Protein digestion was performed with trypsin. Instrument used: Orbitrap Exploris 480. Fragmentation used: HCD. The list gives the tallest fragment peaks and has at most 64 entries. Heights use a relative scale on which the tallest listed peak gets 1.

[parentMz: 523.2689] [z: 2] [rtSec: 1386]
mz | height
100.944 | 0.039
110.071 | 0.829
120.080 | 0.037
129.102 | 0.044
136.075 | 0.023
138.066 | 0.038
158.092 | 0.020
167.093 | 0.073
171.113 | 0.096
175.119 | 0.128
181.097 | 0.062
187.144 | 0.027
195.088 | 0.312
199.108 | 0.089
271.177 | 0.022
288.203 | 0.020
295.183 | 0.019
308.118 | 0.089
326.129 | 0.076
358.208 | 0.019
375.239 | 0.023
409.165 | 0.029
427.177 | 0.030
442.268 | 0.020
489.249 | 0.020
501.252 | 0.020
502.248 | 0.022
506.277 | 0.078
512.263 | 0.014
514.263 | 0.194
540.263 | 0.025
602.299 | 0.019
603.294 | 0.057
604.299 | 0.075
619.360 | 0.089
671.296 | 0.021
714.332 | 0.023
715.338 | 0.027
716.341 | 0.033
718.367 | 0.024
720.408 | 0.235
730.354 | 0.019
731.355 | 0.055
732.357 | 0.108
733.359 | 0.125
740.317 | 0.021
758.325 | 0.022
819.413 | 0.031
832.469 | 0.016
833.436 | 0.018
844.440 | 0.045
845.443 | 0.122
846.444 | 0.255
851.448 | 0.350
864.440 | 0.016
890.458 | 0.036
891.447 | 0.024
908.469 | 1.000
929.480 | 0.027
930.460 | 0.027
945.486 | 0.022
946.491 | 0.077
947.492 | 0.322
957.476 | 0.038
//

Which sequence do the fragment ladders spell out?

With a charge of 2+, the precursor at m/z 523.2689 amounts to 1044.523 Da as a neutral molecule.

Beginning at water plus a proton (19.018), read the y ions from the C-terminus:
y1 175.119: +156.101 = R
y2 288.203: +113.084 = L/I
y3 375.239: +87.036 = S
y4 506.277: +131.038 = M
y5 619.360: +113.083 = L/I
y6 720.408: +101.048 = T
y7 851.448: +131.040 = M
y8 908.469: +57.021 = G
End of the y ladder to MH+: 137.06 = H

b ladder, read from the N-terminal end, beginning with a proton (1.007):
b2 195.088: +194.081 = a gap that could be G + H
b3 326.129: +131.041 = M
b4 427.177: +101.048 = T
b5 540.263: +113.086 = L/I
b6 671.296: +131.033 = M
Step from the final b ion to the whole peptide (MH+ - H2O): 356.22 = an unread stretch

The matched peptide reads HGMTIMSLR and has a calculated mass of 1044.521 Da. The steps do not tell L from I, so the letters chosen there are not shown by the ladders.

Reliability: 0.99
Ion assignments: 175.119 [y1]; 288.203 [y2]; 375.239 [y3]; 506.277 [y4]; 619.360 [y5]; 720.408 [y6]; 851.448 [y7]; 908.469 [y8]; 195.088 [b2]; 326.129 [b3]; 427.177 [b4]; 540.263 [b5]; 671.296 [b6]; 158.092 [y1-NH3]; 271.177 [y2-NH3]; 358.208 [y3-NH3]; 489.249 [y4-NH3]; 833.436 [y7-H2O]; 890.458 [y8-H2O]; 891.447 [y8-NH3]; 308.118 [b3-H2O]; 409.165 [b4-H2O]; 740.317 [b7-H2O]; 167.093 [a2]; 512.263 [a5]; 514.263 [prec-H2O^2]; 110.071 [H immonium]